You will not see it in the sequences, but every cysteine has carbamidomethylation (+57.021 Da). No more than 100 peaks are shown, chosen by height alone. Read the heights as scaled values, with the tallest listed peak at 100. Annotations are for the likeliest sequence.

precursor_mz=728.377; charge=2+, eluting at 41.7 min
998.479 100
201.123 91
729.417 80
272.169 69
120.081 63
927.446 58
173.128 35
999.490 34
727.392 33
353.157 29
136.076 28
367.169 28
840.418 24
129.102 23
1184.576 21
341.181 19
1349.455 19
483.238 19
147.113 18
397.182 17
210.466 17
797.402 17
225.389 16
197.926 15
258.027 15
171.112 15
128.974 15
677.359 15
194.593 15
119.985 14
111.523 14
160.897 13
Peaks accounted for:
y7	677.36
y8 +Y	840.42
y9 +S	927.45
y10 +A	998.48
y12 +SV	1184.58
b2 +SL	201.12
b4-18	341.18
a2	173.13
internal-VA	171.11
Imm-Y	136.08
y10 isotope	999.49
Top candidate: SLASVASYSSASVAR
Estimated probability: 0.90
Could also be: none
Mods: none
Elemental formula: C61H102N18O23
Calculated mass: 1454.7365 Da
Backbone bonds with an ion: 6 of 14
From protein: malate dehydrogenase (PTTT1_LOCUS33337, A0A8J9S8V5)
Residues: 6-20
Precursor neutral mass: 1454.739 Da

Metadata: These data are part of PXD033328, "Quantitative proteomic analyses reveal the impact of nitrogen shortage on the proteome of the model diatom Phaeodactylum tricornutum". Biological source: Phaeodactylum tricornutum. Recorded for this sample: strain: Pt1 CCMP2561; material: cells; time: 7 days. Digestion: trypsin. Instrument: Q Exactive HF (fragmentation by HCD).